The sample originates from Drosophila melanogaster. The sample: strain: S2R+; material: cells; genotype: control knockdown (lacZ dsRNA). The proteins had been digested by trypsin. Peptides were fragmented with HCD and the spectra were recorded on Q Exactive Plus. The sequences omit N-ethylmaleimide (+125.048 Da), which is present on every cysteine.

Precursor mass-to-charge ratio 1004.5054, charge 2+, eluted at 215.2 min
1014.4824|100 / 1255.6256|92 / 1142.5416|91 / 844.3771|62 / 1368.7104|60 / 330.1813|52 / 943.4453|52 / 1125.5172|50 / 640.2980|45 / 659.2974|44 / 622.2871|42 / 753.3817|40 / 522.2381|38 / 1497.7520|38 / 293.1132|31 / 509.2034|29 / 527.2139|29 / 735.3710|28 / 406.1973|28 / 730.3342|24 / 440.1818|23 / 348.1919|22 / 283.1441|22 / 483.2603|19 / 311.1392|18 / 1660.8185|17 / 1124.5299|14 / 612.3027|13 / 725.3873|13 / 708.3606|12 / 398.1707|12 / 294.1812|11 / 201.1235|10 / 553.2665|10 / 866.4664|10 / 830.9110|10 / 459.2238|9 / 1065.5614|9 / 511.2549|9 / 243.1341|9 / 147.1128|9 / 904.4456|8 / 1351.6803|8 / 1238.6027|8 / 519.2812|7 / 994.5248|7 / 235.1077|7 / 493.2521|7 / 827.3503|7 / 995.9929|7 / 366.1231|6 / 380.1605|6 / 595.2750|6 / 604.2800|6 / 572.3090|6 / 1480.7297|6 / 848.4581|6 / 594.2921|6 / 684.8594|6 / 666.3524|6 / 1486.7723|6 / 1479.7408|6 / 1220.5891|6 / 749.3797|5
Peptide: LSFYELLQAVNAHCFK
Confidence: 99%
Chemical formula: C94H138N22O25S | Monoisotopic mass: 2006.9924 Da | Mass error: +1.9 ppm | Intensity explained: 92% | Cleavages seen: 14 of 15 | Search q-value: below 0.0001 | Protein match: Exportin-1 (emb, Q9TVM2) | Species: Drosophila melanogaster | Measured neutral mass: 2006.996 Da
Fragment assignments:
147.11	y1
201.12	b2
235.11	internal-SF
243.13	internal-EL
283.14	internal-FY-CO
293.11	internal-YE
294.18	y2
311.14	internal-FY
330.18	b3-H2O
348.19	b3
366.12	internal-HC
380.16	internal-SFY-H2O
398.17	internal-SFY
406.20	internal-YEL
440.18	internal-FYE
483.26	a4
511.25	b4
519.28	internal-YELL
522.24	y3
527.21	internal-SFYE
553.27	internal-FYEL
612.30	a5
622.29	b5-H2O
640.30	b5
659.30	y4
684.86	y11(2+)
725.39	a6
730.33	y5
735.37	b6-H2O
749.38	y12(2+)
753.38	b6
827.35	y6-NH3
830.91	y13(2+)
844.38	y6
848.46	b7-H2O
866.47	b7
904.45	y14(2+)
943.45	y7
994.52	b8
995.99	parent-NH3(2+)
1014.48	y8
1065.56	b9
1125.52	y9-NH3
1142.54	y9
1238.60	y10-NH3
1255.63	y10
1351.68	y11-NH3
1368.71	y11
1479.74	y12-H2O
1480.73	y12-NH3
1486.77	b13
1497.75	y12
1660.82	y13